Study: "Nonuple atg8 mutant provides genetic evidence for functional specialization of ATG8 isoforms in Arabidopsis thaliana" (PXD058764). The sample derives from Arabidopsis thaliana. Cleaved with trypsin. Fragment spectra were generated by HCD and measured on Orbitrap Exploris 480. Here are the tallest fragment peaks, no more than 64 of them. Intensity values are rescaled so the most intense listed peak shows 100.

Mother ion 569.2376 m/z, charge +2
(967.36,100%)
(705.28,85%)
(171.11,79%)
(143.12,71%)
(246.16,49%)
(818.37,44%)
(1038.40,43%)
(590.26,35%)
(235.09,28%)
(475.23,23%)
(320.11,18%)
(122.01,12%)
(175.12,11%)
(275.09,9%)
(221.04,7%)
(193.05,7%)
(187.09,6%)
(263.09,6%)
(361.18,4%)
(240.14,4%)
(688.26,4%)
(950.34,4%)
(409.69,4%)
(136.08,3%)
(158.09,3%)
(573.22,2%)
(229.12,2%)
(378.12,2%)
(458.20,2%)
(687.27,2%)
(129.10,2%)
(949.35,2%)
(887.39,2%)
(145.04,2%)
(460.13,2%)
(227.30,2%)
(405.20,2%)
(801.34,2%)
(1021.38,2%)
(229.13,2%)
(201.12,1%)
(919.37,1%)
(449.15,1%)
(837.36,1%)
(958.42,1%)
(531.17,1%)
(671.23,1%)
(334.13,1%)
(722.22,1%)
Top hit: VAC[+45.9877]LDDNDAR
Match confidence: secure
Elemental formula: C43H72N14O18S2 | Explained intensity: 93% | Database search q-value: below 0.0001 | Neutral mass: 1136.461 Da
Assignments:
175.12,y1
246.16,y2
361.18,y3
475.23,y4
590.26,y5
705.28,y6
818.37,y7
409.69,y7^2
967.36,y8
1038.40,y9
171.11,b2
320.11,b3
158.09,y1-NH3
229.13,y2-NH3
458.20,y4-NH3
573.22,y5-NH3
687.27,y6-H2O
688.26,y6-NH3
801.34,y7-NH3
949.35,y8-H2O
950.34,y8-NH3
1021.38,y9-NH3
143.12,a2
193.05,internal AC[+45.9877]-CO
201.12,internal LD-CO
221.04,internal AC[+45.9877]
229.12,internal LD
235.09,internal C[+45.9877]L-CO
263.09,internal C[+45.9877]L
334.13,internal AC[+45.9877]L
378.12,internal C[+45.9877]LD
449.15,internal AC[+45.9877]LD
460.13,internal DDND